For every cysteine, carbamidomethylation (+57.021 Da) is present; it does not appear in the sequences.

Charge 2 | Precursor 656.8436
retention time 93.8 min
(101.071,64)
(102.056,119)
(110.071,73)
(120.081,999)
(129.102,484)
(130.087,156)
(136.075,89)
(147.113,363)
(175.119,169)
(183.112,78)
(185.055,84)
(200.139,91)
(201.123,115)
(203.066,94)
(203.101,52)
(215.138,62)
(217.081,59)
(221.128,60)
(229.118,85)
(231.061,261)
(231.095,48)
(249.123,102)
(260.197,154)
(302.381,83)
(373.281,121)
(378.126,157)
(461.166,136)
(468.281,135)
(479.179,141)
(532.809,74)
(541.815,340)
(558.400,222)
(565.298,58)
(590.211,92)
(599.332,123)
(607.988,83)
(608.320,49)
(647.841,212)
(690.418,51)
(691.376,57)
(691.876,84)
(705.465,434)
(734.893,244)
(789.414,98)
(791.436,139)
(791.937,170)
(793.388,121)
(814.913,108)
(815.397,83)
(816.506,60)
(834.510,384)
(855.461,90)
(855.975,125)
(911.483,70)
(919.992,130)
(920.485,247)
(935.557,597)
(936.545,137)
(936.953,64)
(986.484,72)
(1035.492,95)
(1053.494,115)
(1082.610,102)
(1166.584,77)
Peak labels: y1 at 147.113, y2 at 260.197, y3 at 373.281, y5 at 558.400, y6 at 705.465, y7 at 834.510, y8 at 935.557, y8²⁺ at 468.281, y9 at 1082.610, y9²⁺ at 541.815, y10²⁺ at 599.332, b2 at 231.061, b3 at 378.126, b4 at 479.179, b9 at 1053.494, b10 at 1166.584, y1-H2O at 129.102, y1-NH3 at 130.087, y7-H2O at 816.506, y9-H2O²⁺ at 532.809, b4-H2O at 461.166, b5-H2O at 590.211, b9-H2O at 1035.492, a2 at 203.066, precursor-H2O²⁺ at 647.841, internal-FT-CO at 221.128, internal-FT at 249.123, Imm-E at 102.056, Imm-F at 120.081
Call: DDFTEFGKLLK (near certain, 99%)
PTMs: none; Theoretical neutral mass: 1311.6711 Da; Mass error: +1.2 ppm; Source protein: Eukaryotic translation initiation factor 3 subunit J (EIF3J, O75822); Precursor neutral mass: 1311.673 Da

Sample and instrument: The sample was obtained from Homo sapiens. The sample: material: cultured breast cancer cells. The protease here was trypsin. Ions fragmented via HCD.